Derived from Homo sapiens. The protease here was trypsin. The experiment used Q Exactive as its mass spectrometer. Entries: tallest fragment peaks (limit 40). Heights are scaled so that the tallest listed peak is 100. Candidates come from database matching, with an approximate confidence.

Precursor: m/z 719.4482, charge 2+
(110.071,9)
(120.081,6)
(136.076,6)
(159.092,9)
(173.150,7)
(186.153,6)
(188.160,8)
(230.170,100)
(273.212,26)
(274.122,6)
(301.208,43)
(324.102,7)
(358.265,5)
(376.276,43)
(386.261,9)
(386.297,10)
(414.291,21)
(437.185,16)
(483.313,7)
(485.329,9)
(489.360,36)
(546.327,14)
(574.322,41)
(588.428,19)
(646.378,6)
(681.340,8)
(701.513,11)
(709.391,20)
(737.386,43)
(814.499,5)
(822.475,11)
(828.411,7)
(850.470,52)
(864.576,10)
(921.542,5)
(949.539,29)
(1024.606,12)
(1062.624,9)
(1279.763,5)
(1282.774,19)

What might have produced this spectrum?
(tmt)-ALC(cam)YLVLK(tmt)
Assignment confidence: confident
Other candidates: none found

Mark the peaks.
136.076 is imm(Y), 230.170 is tag ion, 273.212 is a1, 274.122 is internal LC(cam), 301.208 is b1, 324.102 is internal C(cam)Y, 358.265 is y1-H2O, 376.276 is y1, 386.297 is a2, 414.291 is b2, 437.185 is internal LC(cam)Y, 489.360 is y2, 546.327 is a3, 574.322 is b3, 588.428 is y3, 701.513 is y4, 709.391 is a4, 737.386 is b4, 822.475 is a5, 850.470 is b5, 864.576 is y5, 921.542 is a6, 949.539 is b6, 1024.606 is y6, 1062.624 is b7